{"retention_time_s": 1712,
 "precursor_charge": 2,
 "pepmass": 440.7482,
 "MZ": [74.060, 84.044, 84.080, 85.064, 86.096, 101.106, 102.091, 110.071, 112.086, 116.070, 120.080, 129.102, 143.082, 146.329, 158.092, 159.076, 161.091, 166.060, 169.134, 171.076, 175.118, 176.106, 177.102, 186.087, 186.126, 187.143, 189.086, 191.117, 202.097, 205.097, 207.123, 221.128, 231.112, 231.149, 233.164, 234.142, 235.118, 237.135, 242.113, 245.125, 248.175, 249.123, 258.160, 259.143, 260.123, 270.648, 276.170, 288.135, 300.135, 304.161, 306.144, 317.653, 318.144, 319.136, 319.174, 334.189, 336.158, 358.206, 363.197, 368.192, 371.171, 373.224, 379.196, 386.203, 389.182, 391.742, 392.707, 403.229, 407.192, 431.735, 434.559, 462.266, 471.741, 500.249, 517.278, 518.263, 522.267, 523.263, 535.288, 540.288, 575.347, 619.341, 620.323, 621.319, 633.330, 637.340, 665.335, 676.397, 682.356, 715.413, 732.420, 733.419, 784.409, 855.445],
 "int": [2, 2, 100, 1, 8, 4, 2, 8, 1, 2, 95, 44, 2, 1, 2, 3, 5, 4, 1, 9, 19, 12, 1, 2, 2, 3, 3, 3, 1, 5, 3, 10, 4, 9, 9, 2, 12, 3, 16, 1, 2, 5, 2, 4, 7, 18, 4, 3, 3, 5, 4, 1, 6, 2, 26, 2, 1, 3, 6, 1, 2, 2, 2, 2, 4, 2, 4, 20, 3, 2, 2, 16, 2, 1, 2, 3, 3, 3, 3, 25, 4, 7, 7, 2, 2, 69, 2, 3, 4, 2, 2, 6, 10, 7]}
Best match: FGTIVSTR
Estimated probability: 99%
Modifications: none
Precursor mass error: +0.5 ppm
Bond coverage: 6 of 7
Observed mass: 879.482 Da
Order taken from the database: S6-T7
Peak labels: 74.060 is imm T | 86.096 is imm L/I | 112.086 is imm R-NH3 | 120.080 is imm F | 158.092 is y1-NH3 | 175.118 is y1 | 177.102 is a2 | 205.097 is b2 | 259.143 is y2-NH3 | 288.135 is b3-H2O | 306.144 is b3 | 358.206 is y7-H2O++ | 363.197 is y3 | 462.266 is y4 | 575.347 is y5 | 676.397 is y6 | 715.413 is y7-H2O | 733.419 is y7
Apparently also in the isolation window: KFTSAFPHVER, 3+, precursor 440.23. Ions: 276.170 is b2 | 304.161 is y2 | 403.229 is y3 | 535.288 is b5 | 540.288 is y4 | 637.340 is y5 | 682.356 is b6 | 784.409 is y6 | 855.445 is y7

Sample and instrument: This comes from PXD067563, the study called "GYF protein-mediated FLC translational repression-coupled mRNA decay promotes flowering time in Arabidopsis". The origin of the sample is Arabidopsis thaliana. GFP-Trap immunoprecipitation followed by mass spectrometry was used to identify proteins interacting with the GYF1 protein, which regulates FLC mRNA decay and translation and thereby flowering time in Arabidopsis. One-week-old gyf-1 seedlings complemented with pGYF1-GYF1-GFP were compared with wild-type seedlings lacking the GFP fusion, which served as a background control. Protease for the digest: trypsin. Instrument = Orbitrap Eclipse; fragmentation = HCD.